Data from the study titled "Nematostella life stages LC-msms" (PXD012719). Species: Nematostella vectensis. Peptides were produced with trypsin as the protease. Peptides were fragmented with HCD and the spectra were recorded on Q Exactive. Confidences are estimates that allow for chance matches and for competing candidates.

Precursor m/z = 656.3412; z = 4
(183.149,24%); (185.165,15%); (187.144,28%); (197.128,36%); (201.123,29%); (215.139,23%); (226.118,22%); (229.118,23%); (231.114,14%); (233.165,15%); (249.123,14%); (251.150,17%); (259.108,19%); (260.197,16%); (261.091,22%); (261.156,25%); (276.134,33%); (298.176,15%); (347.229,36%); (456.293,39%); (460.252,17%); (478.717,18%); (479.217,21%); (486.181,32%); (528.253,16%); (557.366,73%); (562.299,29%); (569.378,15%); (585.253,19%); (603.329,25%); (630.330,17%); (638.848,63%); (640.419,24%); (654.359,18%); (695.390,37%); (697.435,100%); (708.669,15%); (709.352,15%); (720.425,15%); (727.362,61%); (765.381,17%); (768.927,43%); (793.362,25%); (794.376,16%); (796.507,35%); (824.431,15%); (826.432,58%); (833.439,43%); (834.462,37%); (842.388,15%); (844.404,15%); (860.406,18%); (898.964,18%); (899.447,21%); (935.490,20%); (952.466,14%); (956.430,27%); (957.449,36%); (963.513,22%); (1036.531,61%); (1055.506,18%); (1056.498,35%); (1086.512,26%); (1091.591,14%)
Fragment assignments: 557.366 -> y5; 638.848 -> y11++; 727.362 -> b7; 826.432 -> b8; 768.927 -> y13++; 833.439 -> y14++; 695.390 -> y12++; 347.229 -> y3; 486.181 -> internal-PDGTD; 1086.512 -> b10; 603.329 -> y10++; 963.513 -> y8; 585.253 -> internal-PDGTDV; 898.964 -> y15++; 630.330 -> y11-NH3++; 260.197 -> y2; 298.176 -> internal-PIS; 709.352 -> b13++; 720.425 -> y6
Leading candidate: KLPDGTDVMEFLANKENYPISLK
Assignment confidence: 99%
Other possibilities: nothing close
Modifications: none | Bond coverage: 12 of 22 | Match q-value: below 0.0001 | From protein: Trafficking protein particle complex subunit (NEMVEDRAFT_v1g234646, A7RYC9) | Residues whose order the peaks leave open: K1-D7, N14-K15, E16-N17, P19-I20, L22-K23